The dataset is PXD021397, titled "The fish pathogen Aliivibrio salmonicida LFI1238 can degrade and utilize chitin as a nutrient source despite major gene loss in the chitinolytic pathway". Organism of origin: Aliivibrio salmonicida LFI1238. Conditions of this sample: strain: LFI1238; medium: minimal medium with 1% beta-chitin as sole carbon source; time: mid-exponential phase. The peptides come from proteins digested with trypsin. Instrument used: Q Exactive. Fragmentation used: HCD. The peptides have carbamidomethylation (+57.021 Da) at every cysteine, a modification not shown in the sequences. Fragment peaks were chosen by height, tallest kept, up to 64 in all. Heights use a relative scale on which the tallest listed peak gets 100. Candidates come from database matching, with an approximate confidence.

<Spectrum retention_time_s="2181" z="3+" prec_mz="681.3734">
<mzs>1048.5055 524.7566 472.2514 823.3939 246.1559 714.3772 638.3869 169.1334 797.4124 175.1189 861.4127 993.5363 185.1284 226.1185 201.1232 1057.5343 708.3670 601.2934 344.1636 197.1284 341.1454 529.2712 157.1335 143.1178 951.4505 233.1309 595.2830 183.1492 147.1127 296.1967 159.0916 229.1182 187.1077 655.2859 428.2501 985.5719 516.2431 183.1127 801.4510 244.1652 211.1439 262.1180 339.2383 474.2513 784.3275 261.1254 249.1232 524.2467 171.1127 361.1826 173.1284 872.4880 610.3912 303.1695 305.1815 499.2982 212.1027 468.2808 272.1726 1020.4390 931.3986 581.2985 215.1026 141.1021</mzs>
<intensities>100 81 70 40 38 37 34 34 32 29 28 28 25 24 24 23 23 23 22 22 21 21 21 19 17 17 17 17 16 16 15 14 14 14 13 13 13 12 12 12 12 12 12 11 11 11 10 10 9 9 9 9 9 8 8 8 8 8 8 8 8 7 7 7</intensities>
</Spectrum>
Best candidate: LAYPIKEGIPVM(ox)IEPEAR, probability 99%
Mods: oxidation on M12
Elemental formula: C93H152N22O27S
Theoretical neutral mass: 2041.0918 Da
Mass error: +3.2 ppm
Cleavages seen: 9 of 17
Taxon: Aliivibrio salmonicida
Observed mass: 2041.098 Da
Residues whose order the peaks leave open: L1-A2, Y3-G8, P10-V11, P15-E16
Labelled peaks:
| m/z | ion |
|---|---|
| 472.2514 | y4 |
| 246.1559 | y2 |
| 714.3772 | y6 |
| 638.3869 | internal PIKEGI |
| 797.4124 | y7-CH4SO |
| 175.1189 | y1 |
| 861.4127 | y7 |
| 993.5363 | y9-CH4SO |
| 185.1284 | b2 |
| 1057.5343 | y9 |
| 601.2934 | y5 |
| 344.1636 | internal PVM(ox) |
| 529.2712 | y9^2 |
| 157.1335 | a2 |
| 428.2501 | internal IKEG |
| 985.5719 | b9 |
| 339.2383 | internal PIK |
| 872.4880 | b8 |
| 468.2808 | internal PIKE |
Likely co-fragmented peptide: LSIPQDLAYGER (2+), giving b2 201.1232, y3 361.1826, y4 524.2467, y5 595.2830, y6 708.3670, y7 823.3939, y8 951.4505, y9 1048.5055